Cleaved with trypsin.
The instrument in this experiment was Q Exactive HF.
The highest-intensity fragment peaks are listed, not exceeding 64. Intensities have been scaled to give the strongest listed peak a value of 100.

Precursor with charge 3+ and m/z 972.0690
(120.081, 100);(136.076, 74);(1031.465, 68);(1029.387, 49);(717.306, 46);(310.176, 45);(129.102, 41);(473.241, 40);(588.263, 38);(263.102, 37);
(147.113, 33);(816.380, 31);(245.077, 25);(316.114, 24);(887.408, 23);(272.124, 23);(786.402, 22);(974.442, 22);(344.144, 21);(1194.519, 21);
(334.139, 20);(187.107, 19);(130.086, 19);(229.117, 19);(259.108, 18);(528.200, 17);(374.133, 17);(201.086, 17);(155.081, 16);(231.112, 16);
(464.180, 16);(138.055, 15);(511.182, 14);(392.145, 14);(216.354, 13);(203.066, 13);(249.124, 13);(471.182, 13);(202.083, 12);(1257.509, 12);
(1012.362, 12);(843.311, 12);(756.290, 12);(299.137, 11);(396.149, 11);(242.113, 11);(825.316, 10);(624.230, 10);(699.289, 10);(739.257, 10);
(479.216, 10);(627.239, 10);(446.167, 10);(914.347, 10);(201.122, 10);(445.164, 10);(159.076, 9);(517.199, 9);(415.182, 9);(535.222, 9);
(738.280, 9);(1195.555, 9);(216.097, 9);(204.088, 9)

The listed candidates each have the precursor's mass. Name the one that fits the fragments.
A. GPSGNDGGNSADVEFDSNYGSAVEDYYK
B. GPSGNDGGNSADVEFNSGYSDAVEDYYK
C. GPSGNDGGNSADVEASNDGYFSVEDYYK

Candidate A: GPSGNDGGNSADVEFDSNYGSAVEDYYK.

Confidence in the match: very high
Fragment matches:
ion	m/z
immonium F	120.08
y1-H2O	129.10
y1-NH3	130.09
immonium Y	136.08
y1	147.11
b2	155.08
internal-SA	159.08
internal-VE-CO	201.12
internal-NS	202.08
internal-DS	203.07
internal-GSA	216.10
internal-VE	229.12
b3	242.11
internal-ED	245.08
internal-FD	263.10
b4	299.14
y2	310.18
internal-DVE	344.14
internal-SGND	374.13
internal-EFD	392.15
b5-NH3	396.15
internal-ADVE	415.18
internal-PSGND	471.18
y3	473.24
y8-NH3^2	479.22
b6-NH3	511.18
b6	528.20
y4	588.26
b8-H2O	624.23
y5-H2O	699.29
y5	717.31
b9-H2O	738.28
b9-NH3	739.26
b9	756.29
y6	816.38
b10-H2O	825.32
b10	843.31
y7	887.41
b11	914.35
y8	974.44
b12-NH3	1012.36
b12	1029.39
y9	1031.47
y10	1194.52
b14	1257.51